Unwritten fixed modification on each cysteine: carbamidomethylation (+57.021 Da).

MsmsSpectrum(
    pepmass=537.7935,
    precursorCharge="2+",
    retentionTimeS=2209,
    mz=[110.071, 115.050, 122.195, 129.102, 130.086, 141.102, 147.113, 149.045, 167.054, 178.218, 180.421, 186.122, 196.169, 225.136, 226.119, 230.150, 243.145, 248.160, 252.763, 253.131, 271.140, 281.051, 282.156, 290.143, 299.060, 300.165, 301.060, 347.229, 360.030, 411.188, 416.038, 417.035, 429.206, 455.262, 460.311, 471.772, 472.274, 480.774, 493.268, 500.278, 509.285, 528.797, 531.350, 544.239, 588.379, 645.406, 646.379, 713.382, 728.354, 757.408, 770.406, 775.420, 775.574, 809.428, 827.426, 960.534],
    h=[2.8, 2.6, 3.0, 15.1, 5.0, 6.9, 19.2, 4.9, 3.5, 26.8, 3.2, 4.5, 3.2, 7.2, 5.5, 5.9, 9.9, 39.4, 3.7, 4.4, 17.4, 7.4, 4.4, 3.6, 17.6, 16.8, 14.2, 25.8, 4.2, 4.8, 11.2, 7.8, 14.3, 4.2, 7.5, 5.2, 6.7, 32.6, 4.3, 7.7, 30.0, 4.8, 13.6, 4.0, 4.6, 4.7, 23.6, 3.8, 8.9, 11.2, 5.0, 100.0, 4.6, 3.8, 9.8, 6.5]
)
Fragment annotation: 147.113 y1 +K | 248.160 y2 +T | 347.229 y3 +V | 460.311 y4 +L | 531.350 y5 +A | 646.379 y6 +D | 775.420 y7 +E | 509.285 y8^2 +K(gg) | 300.165 b2 +GK(gg) | 429.206 b3 +E | 544.239 b4 +D | 728.354 b6 +AL | 827.426 b7 +V | 129.102 y1-18 | 130.086 y1-17 | 230.150 y2-18 | 757.408 y7-18 | 500.278 y8-18^2 | 282.156 b2-18 | 809.428 b7-18 | 528.797 precursor-18^2
Peptide matches: {"GK(gg)EDALVTK": 0.99}
Error: +0.7 ppm
Explained intensity: 59%
Backbone bonds with an ion: 8 of 8
Protein match: rRNA 2'-O-methyltransferase fibrillarin (FBL, P22087)
Location: 101-109
Observed mass: 1073.572 Da

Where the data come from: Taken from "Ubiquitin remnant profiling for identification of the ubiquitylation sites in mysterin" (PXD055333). In terms of species, the sample is from Homo sapiens. Sample details: strain: HEK293T; material: cells; genotype: mysterin RING finger mutant (H4014N) overexpression; extract: K-ε-GG ubiquitin remnant peptide enrichment. The protein sample was treated with trypsin for digestion. Acquired on Orbitrap Fusion Lumos with HCD.